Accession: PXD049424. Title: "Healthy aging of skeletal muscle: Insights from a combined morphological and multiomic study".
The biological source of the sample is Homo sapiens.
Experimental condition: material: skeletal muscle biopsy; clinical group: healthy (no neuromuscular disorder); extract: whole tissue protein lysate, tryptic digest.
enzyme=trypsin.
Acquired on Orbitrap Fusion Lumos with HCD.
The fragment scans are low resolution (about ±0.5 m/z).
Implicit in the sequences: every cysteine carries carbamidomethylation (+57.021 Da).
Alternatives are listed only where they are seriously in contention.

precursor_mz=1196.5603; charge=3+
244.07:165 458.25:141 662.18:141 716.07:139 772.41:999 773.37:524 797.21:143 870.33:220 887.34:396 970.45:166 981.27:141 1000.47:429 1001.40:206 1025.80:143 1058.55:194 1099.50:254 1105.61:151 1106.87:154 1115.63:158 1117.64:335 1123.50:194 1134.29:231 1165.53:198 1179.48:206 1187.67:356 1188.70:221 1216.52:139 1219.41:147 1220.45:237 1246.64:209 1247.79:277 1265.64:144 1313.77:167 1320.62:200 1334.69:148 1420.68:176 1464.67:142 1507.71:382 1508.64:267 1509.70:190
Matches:
1. NPDKEDLGTYSVSVSDTDGVSSSFVLDPEELER as its M+1 isotope (confidence 0.90)
Mods: none
Explained intensity: 47%
Protein match: Myomesin-2 (MYOM2, P54296)
Neutral mass: 3586.659 Da (M+1 peak)
Fragment assignments:
- 772.41: y6+
- 773.37: y6+ 13C
- 1000.47: y8+
- 887.34: y7+
- 1507.71: y13+
- 1508.64: y13+ 13C
- 1099.50: y9+
- 1220.45: b11+
- 870.33: y7-NH3+
- 1246.64: y10+
- 1001.40: y8+ 13C
- 1420.68: y12+
- 970.45: b9+